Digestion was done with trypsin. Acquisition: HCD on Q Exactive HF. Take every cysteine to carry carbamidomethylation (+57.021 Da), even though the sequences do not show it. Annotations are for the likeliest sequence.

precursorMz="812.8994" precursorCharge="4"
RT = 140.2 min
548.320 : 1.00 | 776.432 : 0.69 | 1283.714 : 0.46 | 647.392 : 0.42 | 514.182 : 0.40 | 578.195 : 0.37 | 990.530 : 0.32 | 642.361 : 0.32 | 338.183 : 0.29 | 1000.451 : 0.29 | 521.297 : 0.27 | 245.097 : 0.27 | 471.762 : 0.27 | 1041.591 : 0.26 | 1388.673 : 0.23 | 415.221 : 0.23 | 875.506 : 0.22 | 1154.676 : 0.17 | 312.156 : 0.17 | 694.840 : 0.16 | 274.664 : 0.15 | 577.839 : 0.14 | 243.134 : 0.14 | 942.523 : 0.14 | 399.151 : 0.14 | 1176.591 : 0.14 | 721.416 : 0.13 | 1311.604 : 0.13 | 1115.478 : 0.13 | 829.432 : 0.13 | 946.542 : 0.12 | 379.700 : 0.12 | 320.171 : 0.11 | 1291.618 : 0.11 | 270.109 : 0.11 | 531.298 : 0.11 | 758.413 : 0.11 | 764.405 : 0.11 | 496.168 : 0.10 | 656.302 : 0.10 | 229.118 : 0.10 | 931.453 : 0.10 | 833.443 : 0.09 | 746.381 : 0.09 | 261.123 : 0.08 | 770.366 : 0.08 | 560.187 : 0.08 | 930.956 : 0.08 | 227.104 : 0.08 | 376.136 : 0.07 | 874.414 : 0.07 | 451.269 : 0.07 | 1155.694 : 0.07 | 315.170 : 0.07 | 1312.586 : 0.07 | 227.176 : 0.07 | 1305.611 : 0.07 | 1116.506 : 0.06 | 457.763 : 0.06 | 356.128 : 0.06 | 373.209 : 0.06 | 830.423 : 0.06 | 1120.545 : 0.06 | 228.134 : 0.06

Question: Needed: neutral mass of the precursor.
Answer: First m/z − 1.00728, then × 4: 3247.568 Da.

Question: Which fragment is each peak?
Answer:
  451.269 y(3)
  548.320 y(4)
  274.664 y(4)++
  647.392 y(5)
  776.432 y(6)
  875.506 y(7)
  990.530 y(8)
  1176.591 y(10)
  1291.618 y(11)
  1388.673 y(12)
  694.840 y(12)++
  338.183 b(3)
  379.700 b(7)++
  829.432 b(8)
  415.221 b(8)++
  942.523 b(9)
  471.762 b(9)++
  1041.591 b(10)
  521.297 b(10)++
  1154.676 b(11)
  577.839 b(11)++
  1283.714 b(12)
  642.361 b(12)++
  764.405 b(14)++
  930.956 b(17)++
  531.298 y(4)-NH3
  1305.611 y(23)-H2O++
  320.171 b(3)-H2O
  227.104 EP internal
  229.118 VE internal
  243.134 LE internal
  245.097 PM[Oxidation] internal
  261.123 PY internal
  270.109 PDG internal
  376.136 PM[Oxidation]M internal
  399.151 PDGE internal
  514.182 PDGED internal
  578.195 PM[Oxidation]MSD internal
  931.453 b(17)++ isotope

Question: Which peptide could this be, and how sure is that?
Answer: SLHPSVHALVLEPM[Oxidation]MSDPDGEDVEVPYIR, probability 90%; alternatively SLHPSVHALVLEPMM[Oxidation]SDPDGEDVEVPYIR, probability 5%
The peaks do not settle the modification site.